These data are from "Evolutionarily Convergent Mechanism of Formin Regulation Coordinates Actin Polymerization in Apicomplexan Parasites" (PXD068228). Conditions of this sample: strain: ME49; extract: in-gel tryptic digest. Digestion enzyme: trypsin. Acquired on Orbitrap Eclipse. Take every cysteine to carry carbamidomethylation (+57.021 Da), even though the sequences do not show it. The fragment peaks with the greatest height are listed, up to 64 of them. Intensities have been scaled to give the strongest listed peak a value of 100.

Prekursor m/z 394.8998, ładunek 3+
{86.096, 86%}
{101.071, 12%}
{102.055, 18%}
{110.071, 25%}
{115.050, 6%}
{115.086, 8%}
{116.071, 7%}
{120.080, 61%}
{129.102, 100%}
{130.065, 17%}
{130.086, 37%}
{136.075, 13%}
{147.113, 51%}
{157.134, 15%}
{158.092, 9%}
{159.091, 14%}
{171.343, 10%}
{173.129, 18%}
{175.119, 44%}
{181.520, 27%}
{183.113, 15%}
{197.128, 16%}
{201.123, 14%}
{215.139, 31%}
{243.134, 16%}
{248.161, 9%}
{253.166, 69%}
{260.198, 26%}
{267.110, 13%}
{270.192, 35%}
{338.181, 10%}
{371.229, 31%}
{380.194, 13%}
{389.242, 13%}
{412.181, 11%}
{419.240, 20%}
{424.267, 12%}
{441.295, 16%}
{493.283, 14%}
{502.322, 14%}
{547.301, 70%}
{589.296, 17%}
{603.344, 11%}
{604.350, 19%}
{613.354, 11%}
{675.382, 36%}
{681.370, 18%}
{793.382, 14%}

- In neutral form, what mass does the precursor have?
  The value is 1181.678 Da, the product of (m/z − 1.00728) and 3.

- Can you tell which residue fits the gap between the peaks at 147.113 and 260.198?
  The gap amounts to 113.085; the matching residue is leucine or isoleucine (L/I) at residue mass 113.084.

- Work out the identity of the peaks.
  m/z 147.113: y1 +K
m/z 260.198: y2 +L
m/z 389.242: y3 +E
m/z 502.322: y4 +I
m/z 270.192: b2 +LR
m/z 424.267: b4 +PG
m/z 681.370: b6 +QE
m/z 129.102: y1-H2O
m/z 130.086: y1-NH3
m/z 371.229: y3-H2O
m/z 613.354: y5-H2O
m/z 253.166: b2-NH3
m/z 175.119: b3-H2O^2
m/z 412.181: internal PGQE
m/z 86.096: L/I immonium
m/z 101.071: Q immonium
m/z 102.055: E immonium

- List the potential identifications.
  LRPGQEIELK 99%

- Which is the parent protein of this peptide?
  DNA-directed RNA polymerase I RPAC1 (POLR1C, A0A125YSE6), residues 204 to 213.

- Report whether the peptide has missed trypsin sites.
  It has none.

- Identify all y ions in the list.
  y1, y2, y3 and y4.